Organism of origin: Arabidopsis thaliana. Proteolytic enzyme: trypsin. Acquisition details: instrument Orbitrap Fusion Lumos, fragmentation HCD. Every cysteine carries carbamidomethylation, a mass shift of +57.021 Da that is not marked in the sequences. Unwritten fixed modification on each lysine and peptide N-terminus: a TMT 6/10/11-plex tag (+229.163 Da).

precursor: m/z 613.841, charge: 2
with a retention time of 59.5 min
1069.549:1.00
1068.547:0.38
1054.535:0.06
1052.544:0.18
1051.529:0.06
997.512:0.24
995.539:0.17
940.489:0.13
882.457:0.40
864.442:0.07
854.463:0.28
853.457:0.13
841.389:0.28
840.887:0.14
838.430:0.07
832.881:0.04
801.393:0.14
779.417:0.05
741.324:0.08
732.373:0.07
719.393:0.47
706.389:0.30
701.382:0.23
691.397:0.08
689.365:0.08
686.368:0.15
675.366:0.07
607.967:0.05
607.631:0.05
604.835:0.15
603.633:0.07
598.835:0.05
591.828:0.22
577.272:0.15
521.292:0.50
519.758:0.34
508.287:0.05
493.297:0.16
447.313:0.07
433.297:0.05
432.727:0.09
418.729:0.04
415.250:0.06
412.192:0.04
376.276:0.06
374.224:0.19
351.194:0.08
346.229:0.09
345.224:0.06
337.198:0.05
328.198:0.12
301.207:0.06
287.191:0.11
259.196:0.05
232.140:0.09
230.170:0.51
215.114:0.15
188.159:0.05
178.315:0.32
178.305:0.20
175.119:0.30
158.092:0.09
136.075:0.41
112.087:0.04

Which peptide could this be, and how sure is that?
{"GSFPTYLGR": "confident"}

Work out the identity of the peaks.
{"112.087": "imm R-NH3", "136.075": "imm Y", "158.092": "y1-NH3", "175.119": "y1", "215.114": "y2-NH3", "230.170": "tag ion", "232.140": "y2", "259.196": "a1", "287.191": "b1", "328.198": "y3-NH3", "345.224": "y3", "346.229": "a2", "374.224": "b2", "493.297": "a3", "508.287": "y4", "521.292": "b3", "604.835": "precursor-H2O^2", "689.365": "y6-NH3", "691.397": "a5", "701.382": "b5-H2O", "706.389": "y6", "719.393": "b5", "853.457": "y7", "854.463": "a6", "864.442": "b6-H2O", "882.457": "b6", "940.489": "y8", "995.539": "b7"}

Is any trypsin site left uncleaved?
There are none.